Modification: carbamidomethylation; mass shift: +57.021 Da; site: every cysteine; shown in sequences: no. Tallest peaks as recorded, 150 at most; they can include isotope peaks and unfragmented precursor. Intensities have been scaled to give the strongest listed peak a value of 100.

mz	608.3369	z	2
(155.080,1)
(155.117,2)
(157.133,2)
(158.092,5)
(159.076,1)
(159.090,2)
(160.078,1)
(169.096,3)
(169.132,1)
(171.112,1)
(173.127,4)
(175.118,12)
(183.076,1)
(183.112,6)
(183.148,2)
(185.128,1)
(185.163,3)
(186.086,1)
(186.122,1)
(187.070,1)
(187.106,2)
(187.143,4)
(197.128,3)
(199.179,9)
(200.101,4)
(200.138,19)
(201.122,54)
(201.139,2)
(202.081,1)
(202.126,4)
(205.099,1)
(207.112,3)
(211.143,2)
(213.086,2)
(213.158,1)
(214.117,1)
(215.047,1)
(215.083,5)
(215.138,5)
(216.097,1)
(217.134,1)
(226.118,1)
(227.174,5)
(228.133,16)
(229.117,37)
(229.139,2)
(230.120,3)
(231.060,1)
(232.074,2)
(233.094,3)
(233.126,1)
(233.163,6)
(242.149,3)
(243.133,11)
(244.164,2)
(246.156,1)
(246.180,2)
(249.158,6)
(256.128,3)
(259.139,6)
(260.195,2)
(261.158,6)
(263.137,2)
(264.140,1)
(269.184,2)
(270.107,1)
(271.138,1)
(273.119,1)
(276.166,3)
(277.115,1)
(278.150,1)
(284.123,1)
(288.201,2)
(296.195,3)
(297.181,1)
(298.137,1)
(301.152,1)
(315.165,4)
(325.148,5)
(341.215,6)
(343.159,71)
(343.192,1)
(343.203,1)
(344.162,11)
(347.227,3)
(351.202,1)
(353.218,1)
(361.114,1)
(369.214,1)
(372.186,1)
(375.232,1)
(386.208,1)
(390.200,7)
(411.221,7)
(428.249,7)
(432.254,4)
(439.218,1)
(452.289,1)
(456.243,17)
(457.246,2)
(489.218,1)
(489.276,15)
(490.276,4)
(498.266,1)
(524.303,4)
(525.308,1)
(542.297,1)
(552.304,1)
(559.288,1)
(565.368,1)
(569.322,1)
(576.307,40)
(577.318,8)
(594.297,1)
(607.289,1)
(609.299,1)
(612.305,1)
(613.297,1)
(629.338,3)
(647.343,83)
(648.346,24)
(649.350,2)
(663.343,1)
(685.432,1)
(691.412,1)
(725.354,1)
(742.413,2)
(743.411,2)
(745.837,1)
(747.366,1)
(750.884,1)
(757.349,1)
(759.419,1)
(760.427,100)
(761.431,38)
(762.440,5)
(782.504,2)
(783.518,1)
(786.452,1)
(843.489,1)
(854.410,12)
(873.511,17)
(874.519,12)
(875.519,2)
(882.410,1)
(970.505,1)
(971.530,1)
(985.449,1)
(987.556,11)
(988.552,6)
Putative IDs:
* DLNILASGGVTR	99%
Matched intensity: 76%
Neutral mass: 1214.659 Da
What each peak is: 175.118 y1; 276.166 y2; 375.232 y3; 432.254 y4; 489.276 y5; 576.307 y6; 647.343 y7; 760.427 y8; 873.511 y9; 987.556 y10; 229.117 b2; 343.159 b3; 456.243 b4; 569.322 b5; 158.092 y1-NH3; 259.139 y2-NH3; 629.338 y7-H2O; 742.413 y8-H2O; 325.148 b3-H2O; 439.218 b4-NH3; 552.304 b5-NH3; 201.122 a2; 315.165 a3; 428.249 a4; 157.133 internal-LA-CO; 159.076 internal-AS; 185.128 internal-LA; 199.179 internal-IL-CO; 200.138 internal-LN-CO; 202.081 internal-SGG; 214.117 internal-GGV; 216.097 internal-ASG; 227.174 internal-IL; 228.133 internal-LN; 273.119 internal-ASGG; 341.215 internal-LNI; 201.139 internal-LN-CO 13C; 202.126 a2 13C; 230.120 b2 13C; 344.162 b3 13C; 457.246 b4 13C; 490.276 y5 13C; 648.346 y7 13C; 649.350 y7 13C2; 761.431 y8 13C; 762.440 y8 13C2; 874.519 y9 13C; 875.519 y9 13C2; 988.552 y10 13C

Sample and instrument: The sample was digested using trypsin. Instrument: Q Exactive (fragmentation by HCD).